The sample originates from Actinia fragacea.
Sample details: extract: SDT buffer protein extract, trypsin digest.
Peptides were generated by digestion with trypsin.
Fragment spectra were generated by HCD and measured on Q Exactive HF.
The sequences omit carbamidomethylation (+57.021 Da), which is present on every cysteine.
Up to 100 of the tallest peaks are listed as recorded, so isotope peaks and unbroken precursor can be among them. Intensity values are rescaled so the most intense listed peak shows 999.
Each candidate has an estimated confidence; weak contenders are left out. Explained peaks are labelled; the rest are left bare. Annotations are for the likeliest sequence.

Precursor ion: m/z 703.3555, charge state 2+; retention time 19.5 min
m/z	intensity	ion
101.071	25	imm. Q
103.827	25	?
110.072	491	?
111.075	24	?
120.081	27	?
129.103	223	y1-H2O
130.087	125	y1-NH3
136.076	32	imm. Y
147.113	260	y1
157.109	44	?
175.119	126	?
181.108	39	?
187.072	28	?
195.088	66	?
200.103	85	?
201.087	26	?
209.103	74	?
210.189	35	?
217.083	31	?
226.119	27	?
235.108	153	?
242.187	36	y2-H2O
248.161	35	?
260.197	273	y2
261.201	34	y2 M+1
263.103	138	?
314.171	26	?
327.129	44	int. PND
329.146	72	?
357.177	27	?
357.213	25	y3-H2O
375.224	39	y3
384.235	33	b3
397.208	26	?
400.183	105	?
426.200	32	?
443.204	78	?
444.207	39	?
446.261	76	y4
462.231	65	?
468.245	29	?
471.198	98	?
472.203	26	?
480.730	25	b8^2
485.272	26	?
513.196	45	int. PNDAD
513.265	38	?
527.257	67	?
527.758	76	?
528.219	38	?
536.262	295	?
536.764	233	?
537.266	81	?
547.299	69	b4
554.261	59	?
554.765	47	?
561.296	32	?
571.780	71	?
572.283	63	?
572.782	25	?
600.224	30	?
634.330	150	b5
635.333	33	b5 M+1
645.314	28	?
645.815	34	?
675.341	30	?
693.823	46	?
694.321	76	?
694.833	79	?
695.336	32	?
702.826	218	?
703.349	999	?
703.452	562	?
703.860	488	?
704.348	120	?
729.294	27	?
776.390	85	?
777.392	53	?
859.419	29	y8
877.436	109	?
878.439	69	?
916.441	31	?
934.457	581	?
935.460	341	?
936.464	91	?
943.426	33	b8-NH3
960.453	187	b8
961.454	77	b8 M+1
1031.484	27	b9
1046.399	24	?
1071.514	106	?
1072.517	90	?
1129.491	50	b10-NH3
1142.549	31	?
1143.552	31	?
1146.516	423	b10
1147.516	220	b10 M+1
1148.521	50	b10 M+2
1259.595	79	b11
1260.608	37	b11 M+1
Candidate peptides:
1. RQVYSPNDADLK - confident
PTMs: none
Mass error: -2.3 ppm
Intensity explained: 26%
Bond coverage: 7 of 11
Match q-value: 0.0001
Termini: one end was not made by the enzyme